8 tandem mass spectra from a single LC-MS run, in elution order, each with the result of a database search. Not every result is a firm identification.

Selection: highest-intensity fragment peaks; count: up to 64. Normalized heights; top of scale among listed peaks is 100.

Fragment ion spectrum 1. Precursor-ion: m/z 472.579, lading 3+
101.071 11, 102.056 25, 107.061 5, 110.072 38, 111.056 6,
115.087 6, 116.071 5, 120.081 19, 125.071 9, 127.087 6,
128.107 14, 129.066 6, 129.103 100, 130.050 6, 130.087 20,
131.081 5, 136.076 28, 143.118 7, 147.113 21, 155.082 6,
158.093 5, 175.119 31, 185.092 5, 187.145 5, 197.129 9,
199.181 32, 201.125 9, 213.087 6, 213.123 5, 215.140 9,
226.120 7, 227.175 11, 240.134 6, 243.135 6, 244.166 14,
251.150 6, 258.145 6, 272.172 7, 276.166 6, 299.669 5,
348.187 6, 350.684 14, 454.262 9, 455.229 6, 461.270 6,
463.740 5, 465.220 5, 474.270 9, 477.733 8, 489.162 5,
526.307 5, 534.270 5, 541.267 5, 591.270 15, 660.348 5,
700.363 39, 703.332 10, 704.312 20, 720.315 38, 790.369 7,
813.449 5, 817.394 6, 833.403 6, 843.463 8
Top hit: NRFGNDLHISNK picked at isotope +1
Match confidence: very strong
Modifications: none
Intensity explained: 33%
Stretches of unproven order: N1-D6
Peak assignments:
101.071 11 "unknown", 102.056 25 "unknown", 107.061 5 "unknown", 110.072 38 "imm. H", 111.056 6 "unknown",
115.087 6 "unknown", 116.071 5 "unknown", 120.081 19 "imm. F", 125.071 9 "unknown", 127.087 6 "unknown",
128.107 14 "unknown", 129.066 6 "unknown", 129.103 100 "y1-H2O+", 130.050 6 "unknown", 130.087 20 "y1-NH3+",
131.081 5 "y2++", 136.076 28 "unknown", 143.118 7 "unknown", 147.113 21 "y1+", 155.082 6 "unknown",
158.093 5 "unknown", 175.119 31 "unknown", 185.092 5 "unknown", 187.145 5 "unknown", 197.129 9 "unknown",
199.181 32 "unknown", 201.125 9 "unknown", 213.087 6 "unknown", 213.123 5 "unknown", 215.140 9 "unknown",
226.120 7 "unknown", 227.175 11 "unknown", 240.134 6 "unknown", 243.135 6 "unknown", 244.166 14 "unknown",
251.150 6 "unknown", 258.145 6 "unknown", 272.172 7 "unknown", 276.166 6 "unknown", 299.669 5 "y5++",
348.187 6 "y3+", 350.684 14 "unknown", 454.262 9 "unknown", 455.229 6 "unknown", 461.270 6 "y4+",
463.740 5 "unknown", 465.220 5 "unknown", 474.270 9 "unknown", 477.733 8 "b8++", 489.162 5 "unknown",
526.307 5 "unknown", 534.270 5 "b9++", 541.267 5 "unknown", 591.270 15 "unknown", 660.348 5 "unknown",
700.363 39 "unknown", 703.332 10 "unknown", 704.312 20 "b6+", 720.315 38 "unknown", 790.369 7 "unknown",
813.449 5 "unknown", 817.394 6 "b7+", 833.403 6 "unknown", 843.463 8 "unknown"

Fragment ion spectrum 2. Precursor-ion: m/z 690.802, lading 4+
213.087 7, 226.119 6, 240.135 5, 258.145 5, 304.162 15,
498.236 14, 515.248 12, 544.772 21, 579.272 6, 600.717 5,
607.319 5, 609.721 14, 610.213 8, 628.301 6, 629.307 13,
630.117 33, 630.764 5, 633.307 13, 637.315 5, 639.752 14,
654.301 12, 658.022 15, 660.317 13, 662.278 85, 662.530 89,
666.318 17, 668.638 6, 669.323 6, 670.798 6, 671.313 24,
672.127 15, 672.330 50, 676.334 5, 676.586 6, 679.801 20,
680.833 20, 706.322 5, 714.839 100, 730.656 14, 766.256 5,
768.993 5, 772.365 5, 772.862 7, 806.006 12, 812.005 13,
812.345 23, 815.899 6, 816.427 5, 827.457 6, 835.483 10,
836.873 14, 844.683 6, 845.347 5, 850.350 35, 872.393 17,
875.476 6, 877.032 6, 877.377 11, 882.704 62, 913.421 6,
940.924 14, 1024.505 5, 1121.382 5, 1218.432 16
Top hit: IPDEN(+0.98)GHDHAEDPQDEQERIEER picked at isotope +1
Match confidence: strong
Modifications: deamidation on N5
Intensity explained: 53%
Stretches of unproven order: G6-D8, Q14-D15, E16-E21, E22-R23
Peak assignments:
213.087 7 "unknown", 226.119 6 "unknown", 240.135 5 "unknown", 258.145 5 "unknown", 304.162 15 "y2+",
498.236 14 "unknown", 515.248 12 "unknown", 544.772 21 "y8++", 579.272 6 "unknown", 600.717 5 "unknown",
607.319 5 "unknown", 609.721 14 "unknown", 610.213 8 "unknown", 628.301 6 "unknown", 629.307 13 "unknown",
630.117 33 "unknown", 630.764 5 "unknown", 633.307 13 "unknown", 637.315 5 "unknown", 639.752 14 "unknown",
654.301 12 "unknown", 658.022 15 "unknown", 660.317 13 "unknown", 662.278 85 "y22++++", 662.530 89 "y22++++ 13C",
666.318 17 "y10++", 668.638 6 "unknown", 669.323 6 "unknown", 670.798 6 "unknown", 671.313 24 "unknown",
672.127 15 "unknown", 672.330 50 "unknown", 676.334 5 "unknown", 676.586 6 "unknown", 679.801 20 "unknown",
680.833 20 "unknown", 706.322 5 "y11-NH3++", 714.839 100 "y11++", 730.656 14 "y18+++", 766.256 5 "unknown",
768.993 5 "y19+++", 772.365 5 "y12++", 772.862 7 "y12++ 13C", 806.006 12 "unknown", 812.005 13 "y20+++",
812.345 23 "y20+++ 13C", 815.899 6 "unknown", 816.427 5 "unknown", 827.457 6 "unknown", 835.483 10 "unknown",
836.873 14 "y13++", 844.683 6 "unknown", 845.347 5 "unknown", 850.350 35 "y21+++", 872.393 17 "y14++",
875.476 6 "unknown", 877.032 6 "unknown", 877.377 11 "unknown", 882.704 62 "y22+++", 913.421 6 "unknown",
940.924 14 "y15++", 1024.505 5 "unknown", 1121.382 5 "unknown", 1218.432 16 "unknown"

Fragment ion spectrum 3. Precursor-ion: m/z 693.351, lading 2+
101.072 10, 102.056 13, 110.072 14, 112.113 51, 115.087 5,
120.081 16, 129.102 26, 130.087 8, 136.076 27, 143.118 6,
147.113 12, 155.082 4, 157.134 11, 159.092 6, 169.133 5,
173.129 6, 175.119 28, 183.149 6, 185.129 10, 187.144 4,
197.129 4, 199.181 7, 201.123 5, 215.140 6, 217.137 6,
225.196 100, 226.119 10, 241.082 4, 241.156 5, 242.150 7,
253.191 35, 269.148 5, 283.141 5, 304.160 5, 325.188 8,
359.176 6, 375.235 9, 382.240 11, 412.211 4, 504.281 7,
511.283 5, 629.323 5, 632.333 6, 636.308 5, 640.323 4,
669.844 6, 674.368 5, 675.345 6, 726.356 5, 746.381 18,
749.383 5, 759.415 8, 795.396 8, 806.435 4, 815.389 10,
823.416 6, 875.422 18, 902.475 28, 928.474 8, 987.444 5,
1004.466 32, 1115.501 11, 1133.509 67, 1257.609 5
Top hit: (+26.02)-LLEEENQESLR
Match confidence: moderate
Peak assignments:
101.072 10 "imm. Q", 102.056 13 "imm. E", 110.072 14 "unknown", 112.113 51 "a1+", 115.087 5 "unknown",
120.081 16 "unknown", 129.102 26 "unknown", 130.087 8 "unknown", 136.076 27 "unknown", 143.118 6 "unknown",
147.113 12 "unknown", 155.082 4 "unknown", 157.134 11 "unknown", 159.092 6 "unknown", 169.133 5 "unknown",
173.129 6 "int(SL-CO)", 175.119 28 "y1+", 183.149 6 "unknown", 185.129 10 "unknown", 187.144 4 "unknown",
197.129 4 "unknown", 199.181 7 "unknown", 201.123 5 "int(SL)", 215.140 6 "unknown", 217.137 6 "unknown",
225.196 100 "a2+", 226.119 10 "unknown", 241.082 4 "unknown", 241.156 5 "unknown", 242.150 7 "unknown",
253.191 35 "b2+", 269.148 5 "unknown", 283.141 5 "unknown", 304.160 5 "unknown", 325.188 8 "unknown",
359.176 6 "unknown", 375.235 9 "y3+", 382.240 11 "b3+", 412.211 4 "unknown", 504.281 7 "y4+",
511.283 5 "b4+", 629.323 5 "unknown", 632.333 6 "y5+", 636.308 5 "unknown", 640.323 4 "b5+",
669.844 6 "unknown", 674.368 5 "unknown", 675.345 6 "unknown", 726.356 5 "unknown", 746.381 18 "y6+",
749.383 5 "unknown", 759.415 8 "unknown", 795.396 8 "unknown", 806.435 4 "unknown", 815.389 10 "unknown",
823.416 6 "unknown", 875.422 18 "y7+", 902.475 28 "unknown", 928.474 8 "unknown", 987.444 5 "y8-NH3+",
1004.466 32 "y8+", 1115.501 11 "y9-H2O+", 1133.509 67 "y9+", 1257.609 5 "unknown"

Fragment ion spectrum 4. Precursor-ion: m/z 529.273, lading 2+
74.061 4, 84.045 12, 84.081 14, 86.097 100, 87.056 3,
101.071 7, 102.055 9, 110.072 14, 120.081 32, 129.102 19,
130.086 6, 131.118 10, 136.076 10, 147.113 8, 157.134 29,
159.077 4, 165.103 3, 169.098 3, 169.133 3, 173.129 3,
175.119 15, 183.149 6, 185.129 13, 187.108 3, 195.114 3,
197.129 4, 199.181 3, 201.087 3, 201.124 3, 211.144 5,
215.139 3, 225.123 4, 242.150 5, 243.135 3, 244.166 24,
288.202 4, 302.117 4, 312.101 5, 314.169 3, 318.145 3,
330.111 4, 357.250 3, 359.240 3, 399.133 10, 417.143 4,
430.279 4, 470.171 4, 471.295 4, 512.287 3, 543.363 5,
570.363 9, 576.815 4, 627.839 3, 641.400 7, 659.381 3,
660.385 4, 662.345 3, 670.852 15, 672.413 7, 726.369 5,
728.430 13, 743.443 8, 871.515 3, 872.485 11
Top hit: C(+39.99)SVSAVNLPK
Match confidence: moderate
Peak assignments:
74.061 4 "unknown", 84.045 12 "unknown", 84.081 14 "imm. K-NH3", 86.097 100 "imm. L/I", 87.056 3 "imm. N",
101.071 7 "unknown", 102.055 9 "unknown", 110.072 14 "unknown", 120.081 32 "unknown", 129.102 19 "y1-H2O+",
130.086 6 "y1-NH3+", 131.118 10 "unknown", 136.076 10 "unknown", 147.113 8 "y1+", 157.134 29 "unknown",
159.077 4 "unknown", 165.103 3 "unknown", 169.098 3 "unknown", 169.133 3 "unknown", 173.129 3 "unknown",
175.119 15 "unknown", 183.149 6 "unknown", 185.129 13 "unknown", 187.108 3 "unknown", 195.114 3 "unknown",
197.129 4 "unknown", 199.181 3 "unknown", 201.087 3 "unknown", 201.124 3 "unknown", 211.144 5 "unknown",
215.139 3 "unknown", 225.123 4 "unknown", 242.150 5 "unknown", 243.135 3 "unknown", 244.166 24 "y2+",
288.202 4 "unknown", 302.117 4 "a3+", 312.101 5 "b3-H2O+", 314.169 3 "unknown", 318.145 3 "unknown",
330.111 4 "b3+", 357.250 3 "y3+", 359.240 3 "unknown", 399.133 10 "b4-H2O+", 417.143 4 "b4+",
430.279 4 "unknown", 470.171 4 "b5-H2O+", 471.295 4 "y4+", 512.287 3 "unknown", 543.363 5 "unknown",
570.363 9 "y5+", 576.815 4 "unknown", 627.839 3 "unknown", 641.400 7 "y6+", 659.381 3 "unknown",
660.385 4 "unknown", 662.345 3 "unknown", 670.852 15 "unknown", 672.413 7 "unknown", 726.369 5 "unknown",
728.430 13 "y7+", 743.443 8 "unknown", 871.515 3 "unknown", 872.485 11 "unknown"

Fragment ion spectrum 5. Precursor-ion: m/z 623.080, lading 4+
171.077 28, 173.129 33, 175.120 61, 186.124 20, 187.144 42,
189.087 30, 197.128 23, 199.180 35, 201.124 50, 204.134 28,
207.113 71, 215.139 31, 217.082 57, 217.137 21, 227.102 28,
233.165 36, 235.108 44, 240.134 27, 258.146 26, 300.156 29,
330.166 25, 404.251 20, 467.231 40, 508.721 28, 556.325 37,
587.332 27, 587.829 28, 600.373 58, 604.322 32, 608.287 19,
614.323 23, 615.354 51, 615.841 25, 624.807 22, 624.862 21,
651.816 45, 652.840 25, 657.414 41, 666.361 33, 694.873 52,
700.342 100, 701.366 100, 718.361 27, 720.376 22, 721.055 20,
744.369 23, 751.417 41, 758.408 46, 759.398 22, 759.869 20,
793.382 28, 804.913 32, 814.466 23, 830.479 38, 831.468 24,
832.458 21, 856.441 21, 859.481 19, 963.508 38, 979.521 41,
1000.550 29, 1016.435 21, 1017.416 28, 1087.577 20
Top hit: TDLTSLKNVDPMSSGKVDPVSLGK picked at isotope +1
Match confidence: strong
Also possible: TDLTSLKN(+0.98)VDPMSSGKVDPVSLGK, very weak
Either deamidation, or the instrument picked a heavier isotope.
Modifications: none
Intensity explained: 26%
Stretches of unproven order: T1-D2, T4-D10, S13-K16, V17-D18, P19-V20, S21-L22, G23-K24
Peak assignments for the leading candidate:
171.077 28 "unknown", 173.129 33 "unknown", 175.120 61 "unknown", 186.124 20 "y2-H2O+", 187.144 42 "unknown",
189.087 30 "a2+", 197.128 23 "unknown", 199.180 35 "unknown", 201.124 50 "unknown", 204.134 28 "y2+",
207.113 71 "unknown", 215.139 31 "unknown", 217.082 57 "b2+", 217.137 21 "unknown", 227.102 28 "unknown",
233.165 36 "unknown", 235.108 44 "unknown", 240.134 27 "int(SLG-H2O)", 258.146 26 "int(SLG)", 300.156 29 "unknown",
330.166 25 "b3+", 404.251 20 "y4+", 467.231 40 "unknown", 508.721 28 "unknown", 556.325 37 "unknown",
587.332 27 "y12++", 587.829 28 "y12++ 13C", 600.373 58 "y6+", 604.322 32 "unknown", 608.287 19 "unknown",
614.323 23 "unknown", 615.354 51 "unknown", 615.841 25 "unknown", 624.807 22 "unknown", 624.862 21 "unknown",
651.816 45 "unknown", 652.840 25 "y13++", 657.414 41 "unknown", 666.361 33 "unknown", 694.873 52 "unknown",
700.342 100 "unknown", 701.366 100 "y14++", 718.361 27 "unknown", 720.376 22 "y21+++", 721.055 20 "unknown",
744.369 23 "unknown", 751.417 41 "unknown", 758.408 46 "unknown", 759.398 22 "unknown", 759.869 20 "unknown",
793.382 28 "unknown", 804.913 32 "unknown", 814.466 23 "y8+", 830.479 38 "unknown", 831.468 24 "unknown",
832.458 21 "unknown", 856.441 21 "b8-NH3+", 859.481 19 "unknown", 963.508 38 "unknown", 979.521 41 "unknown",
1000.550 29 "unknown", 1016.435 21 "unknown", 1017.416 28 "unknown", 1087.577 20 "b10+"

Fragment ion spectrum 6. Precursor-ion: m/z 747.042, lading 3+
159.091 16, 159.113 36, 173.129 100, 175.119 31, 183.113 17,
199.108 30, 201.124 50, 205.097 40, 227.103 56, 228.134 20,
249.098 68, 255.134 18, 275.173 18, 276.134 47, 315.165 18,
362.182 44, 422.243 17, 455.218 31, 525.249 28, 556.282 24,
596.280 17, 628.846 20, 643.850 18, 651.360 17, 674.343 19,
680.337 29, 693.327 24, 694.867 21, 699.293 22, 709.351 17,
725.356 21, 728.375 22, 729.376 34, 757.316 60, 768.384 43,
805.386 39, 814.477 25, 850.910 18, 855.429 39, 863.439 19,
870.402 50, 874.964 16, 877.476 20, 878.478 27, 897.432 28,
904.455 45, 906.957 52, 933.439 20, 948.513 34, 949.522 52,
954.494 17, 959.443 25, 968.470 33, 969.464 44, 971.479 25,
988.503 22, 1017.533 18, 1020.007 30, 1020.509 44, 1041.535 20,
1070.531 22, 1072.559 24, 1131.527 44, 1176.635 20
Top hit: SLPEIDGLSKETVLSSW(+31.99)M(+15.99)AK
Match confidence: very weak
Peak assignments:
159.091 16 "imm. W", 159.113 36 "unknown", 173.129 100 "a2+", 175.119 31 "unknown", 183.113 17 "b2-H2O+",
199.108 30 "unknown", 201.124 50 "b2+", 205.097 40 "unknown", 227.103 56 "unknown", 228.134 20 "unknown",
249.098 68 "unknown", 255.134 18 "unknown", 275.173 18 "unknown", 276.134 47 "unknown", 315.165 18 "unknown",
362.182 44 "unknown", 422.243 17 "unknown", 455.218 31 "unknown", 525.249 28 "unknown", 556.282 24 "unknown",
596.280 17 "unknown", 628.846 20 "unknown", 643.850 18 "unknown", 651.360 17 "unknown", 674.343 19 "unknown",
680.337 29 "y18+++", 693.327 24 "unknown", 694.867 21 "unknown", 699.293 22 "unknown", 709.351 17 "unknown",
725.356 21 "unknown", 728.375 22 "unknown", 729.376 34 "unknown", 757.316 60 "y6+", 768.384 43 "unknown",
805.386 39 "unknown", 814.477 25 "unknown", 850.910 18 "unknown", 855.429 39 "unknown", 863.439 19 "unknown",
870.402 50 "y7+", 874.964 16 "y16-CH4SO++", 877.476 20 "unknown", 878.478 27 "unknown", 897.432 28 "unknown",
904.455 45 "unknown", 906.957 52 "y16++", 933.439 20 "unknown", 948.513 34 "unknown", 949.522 52 "unknown",
954.494 17 "unknown", 959.443 25 "unknown", 968.470 33 "unknown", 969.464 44 "y8+", 971.479 25 "y17++",
988.503 22 "unknown", 1017.533 18 "unknown", 1020.007 30 "y18++", 1020.509 44 "y18++ 13C", 1041.535 20 "unknown",
1070.531 22 "y9+", 1072.559 24 "unknown", 1131.527 44 "unknown", 1176.635 20 "unknown"

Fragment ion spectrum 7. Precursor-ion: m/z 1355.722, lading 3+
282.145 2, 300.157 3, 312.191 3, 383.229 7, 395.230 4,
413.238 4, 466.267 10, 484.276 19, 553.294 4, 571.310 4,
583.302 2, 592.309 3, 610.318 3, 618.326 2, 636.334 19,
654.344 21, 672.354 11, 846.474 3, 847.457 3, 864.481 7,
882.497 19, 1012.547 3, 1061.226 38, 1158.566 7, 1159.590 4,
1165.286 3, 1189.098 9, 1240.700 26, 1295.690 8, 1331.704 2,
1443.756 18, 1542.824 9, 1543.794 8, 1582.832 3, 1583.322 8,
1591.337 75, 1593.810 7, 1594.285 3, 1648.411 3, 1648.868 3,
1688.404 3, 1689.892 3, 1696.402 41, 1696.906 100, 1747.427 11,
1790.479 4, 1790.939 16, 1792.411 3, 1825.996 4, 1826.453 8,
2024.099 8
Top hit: TPTLASTPIPPTPQAPSPAVDAEIRAQDAPLSLLQTQGGR picked at isotope +2
Match confidence: strong
Modifications: none
Intensity explained: 74%
Stretches of unproven order: T1-T3, P8-I9, P11-T12, P13-A15, P16-A19, V20-D21, A22-D28, A29-R40
Peak assignments:
282.145 2 "b3-H2O+", 300.157 3 "b3+", 312.191 3 "int(PTL)", 383.229 7 "int(PTLA)", 395.230 4 "b4-H2O+",
413.238 4 "b4+", 466.267 10 "b5-H2O+", 484.276 19 "b5+", 553.294 4 "b6-H2O+", 571.310 4 "b6+",
583.302 2 "unknown", 592.309 3 "int(PPTPQA)", 610.318 3 "unknown", 618.326 2 "unknown", 636.334 19 "unknown",
654.344 21 "b7-H2O+", 672.354 11 "b7+", 846.474 3 "unknown", 847.457 3 "y16-NH3++", 864.481 7 "b9-H2O+",
882.497 19 "b9+", 1012.547 3 "y19++", 1061.226 38 "unknown", 1158.566 7 "unknown", 1159.590 4 "unknown",
1165.286 3 "unknown", 1189.098 9 "unknown", 1240.700 26 "y12+", 1295.690 8 "y25++", 1331.704 2 "unknown",
1443.756 18 "y28++", 1542.824 9 "y30++", 1543.794 8 "b31-H2O++", 1582.832 3 "y31-NH3++", 1583.322 8 "y31-NH3++ 13C",
1591.337 75 "y31++", 1593.810 7 "unknown", 1594.285 3 "unknown", 1648.411 3 "unknown", 1648.868 3 "unknown",
1688.404 3 "unknown", 1689.892 3 "unknown", 1696.402 41 "y33++", 1696.906 100 "y33++ 13C", 1747.427 11 "unknown",
1790.479 4 "unknown", 1790.939 16 "unknown", 1792.411 3 "unknown", 1825.996 4 "b19+", 1826.453 8 "unknown",
2024.099 8 "y19+"

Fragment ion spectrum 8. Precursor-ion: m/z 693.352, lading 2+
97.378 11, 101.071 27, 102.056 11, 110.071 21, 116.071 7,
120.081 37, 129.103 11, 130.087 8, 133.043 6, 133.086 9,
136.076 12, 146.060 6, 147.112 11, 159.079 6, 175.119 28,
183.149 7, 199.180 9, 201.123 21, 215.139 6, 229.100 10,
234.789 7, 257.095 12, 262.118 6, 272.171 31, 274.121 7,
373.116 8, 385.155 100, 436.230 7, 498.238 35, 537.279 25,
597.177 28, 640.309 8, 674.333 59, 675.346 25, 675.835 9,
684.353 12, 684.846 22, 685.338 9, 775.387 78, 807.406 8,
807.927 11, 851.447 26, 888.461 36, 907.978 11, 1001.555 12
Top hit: C(+39.99)LQLLTHTFNR
Match confidence: moderate
Peak assignments:
97.378 11 "unknown", 101.071 27 "imm. Q", 102.056 11 "unknown", 110.071 21 "imm. H", 116.071 7 "unknown",
120.081 37 "imm. F", 129.103 11 "unknown", 130.087 8 "unknown", 133.043 6 "unknown", 133.086 9 "unknown",
136.076 12 "unknown", 146.060 6 "unknown", 147.112 11 "unknown", 159.079 6 "unknown", 175.119 28 "y1+",
183.149 7 "unknown", 199.180 9 "unknown", 201.123 21 "unknown", 215.139 6 "int(LT)", 229.100 10 "a2+",
234.789 7 "unknown", 257.095 12 "b2+", 262.118 6 "int(FN)", 272.171 31 "unknown", 274.121 7 "unknown",
373.116 8 "unknown", 385.155 100 "b3+", 436.230 7 "y3+", 498.238 35 "b4+", 537.279 25 "y4+",
597.177 28 "unknown", 640.309 8 "unknown", 674.333 59 "y5+", 675.346 25 "unknown", 675.835 9 "unknown",
684.353 12 "precursor-H2O++", 684.846 22 "precursor-NH3++", 685.338 9 "unknown", 775.387 78 "y6+", 807.406 8 "unknown",
807.927 11 "unknown", 851.447 26 "unknown", 888.461 36 "y7+", 907.978 11 "unknown", 1001.555 12 "y8+"

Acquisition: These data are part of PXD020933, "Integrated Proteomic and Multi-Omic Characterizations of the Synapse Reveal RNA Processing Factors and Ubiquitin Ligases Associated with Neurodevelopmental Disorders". The study covers Homo sapiens and Mus musculus. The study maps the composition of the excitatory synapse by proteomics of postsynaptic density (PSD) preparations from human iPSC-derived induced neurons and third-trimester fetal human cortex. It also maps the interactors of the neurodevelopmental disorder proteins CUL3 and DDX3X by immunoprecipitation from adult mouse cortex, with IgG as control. Sample details: strain: hiPSC-derived induced neurons; material: induced neurons; time: 3 weeks; extract: postsynaptic density fraction. The proteins underwent trypsin digestion. Fragmentation was carried out by HCD, with Q Exactive as the instrument.